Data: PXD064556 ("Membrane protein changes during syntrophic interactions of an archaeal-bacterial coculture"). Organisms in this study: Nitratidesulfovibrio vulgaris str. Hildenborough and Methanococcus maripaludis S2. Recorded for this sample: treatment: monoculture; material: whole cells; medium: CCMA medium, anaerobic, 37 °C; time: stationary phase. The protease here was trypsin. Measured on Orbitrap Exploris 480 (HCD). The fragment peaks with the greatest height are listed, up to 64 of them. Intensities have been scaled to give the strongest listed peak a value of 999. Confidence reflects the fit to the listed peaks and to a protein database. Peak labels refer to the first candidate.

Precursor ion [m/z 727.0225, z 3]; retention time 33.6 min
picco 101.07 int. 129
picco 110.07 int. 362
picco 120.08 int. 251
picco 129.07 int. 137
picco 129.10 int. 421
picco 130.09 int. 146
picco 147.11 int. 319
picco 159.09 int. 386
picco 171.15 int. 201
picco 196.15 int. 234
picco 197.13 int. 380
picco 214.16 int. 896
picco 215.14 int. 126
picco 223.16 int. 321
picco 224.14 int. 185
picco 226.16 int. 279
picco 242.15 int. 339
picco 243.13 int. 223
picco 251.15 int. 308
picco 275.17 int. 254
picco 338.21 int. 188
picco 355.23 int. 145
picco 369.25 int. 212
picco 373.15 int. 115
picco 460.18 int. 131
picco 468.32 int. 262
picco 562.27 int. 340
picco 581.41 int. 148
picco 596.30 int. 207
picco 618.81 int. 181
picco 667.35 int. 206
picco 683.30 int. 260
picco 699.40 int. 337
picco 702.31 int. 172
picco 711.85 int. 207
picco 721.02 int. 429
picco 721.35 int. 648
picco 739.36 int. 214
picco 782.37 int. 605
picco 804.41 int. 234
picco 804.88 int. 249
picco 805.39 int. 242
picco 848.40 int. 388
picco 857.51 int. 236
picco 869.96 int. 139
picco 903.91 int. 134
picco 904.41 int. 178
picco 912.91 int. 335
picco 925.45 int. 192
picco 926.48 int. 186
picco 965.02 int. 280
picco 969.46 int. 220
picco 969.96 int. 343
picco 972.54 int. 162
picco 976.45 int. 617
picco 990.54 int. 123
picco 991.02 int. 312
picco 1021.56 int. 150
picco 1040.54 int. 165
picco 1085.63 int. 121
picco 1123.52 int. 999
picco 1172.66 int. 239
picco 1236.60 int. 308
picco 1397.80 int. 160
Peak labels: 147.11 is y1, 275.17 is y2, 596.30 is y5, 667.35 is y6, 804.41 is y7, 976.45 is y9, 1123.52 is y10, 562.27 is y10²⁺, 1236.60 is y11, 618.81 is y11²⁺, 711.85 is y12²⁺, 804.88 is y14²⁺, 848.40 is y15²⁺, 912.91 is y16²⁺, 969.46 is y17²⁺, 242.15 is b2, 355.23 is b3, 129.10 is y1-H2O, 130.09 is y1-NH3, 903.91 is y16-H2O²⁺, 904.41 is y16-NH3²⁺, 224.14 is b2-H2O, 338.21 is b3-NH3, 739.36 is b7-H2O, 925.45 is b8-H2O, 101.07 is a1, 214.16 is a2, 721.02 is precursor-H2O³⁺, 721.35 is precursor-NH3³⁺, 243.13 is internal-IE, 373.15 is internal-GEW, 110.07 is immonium H, 120.08 is immonium F, 159.09 is immonium W, 969.96 is y17²⁺ M+1
Matches:
* QIIESGEWIFGDHASSFQK - 99%
Modified residues: none
Chemical formula: C99H143N25O31
Monoisotopic mass: 2178.0382 Da
Error: +3.4 ppm
Matched intensity: 62%
Backbone bonds with an ion: 13 of 18
Protein match: H(2)/formate:CoB-CoM heterodisulfide,ferredoxin reductase subunit C1 (hdrC1, Q6LY39)
Location: 15-33
Organism: Methanococcus maripaludis
Order not fixed by the main ion series: Q1-I2, G6-E7, G11-D12, S15-F17
Likely also present: HIESSEVPKSLDGLVEAIGAK (3+, m/z 727.06): 251.15 is b2, 683.30 is b6, 782.37 is b7, 857.51 is y9, 972.54 is y10, 1085.63 is y11, 1397.80 is y14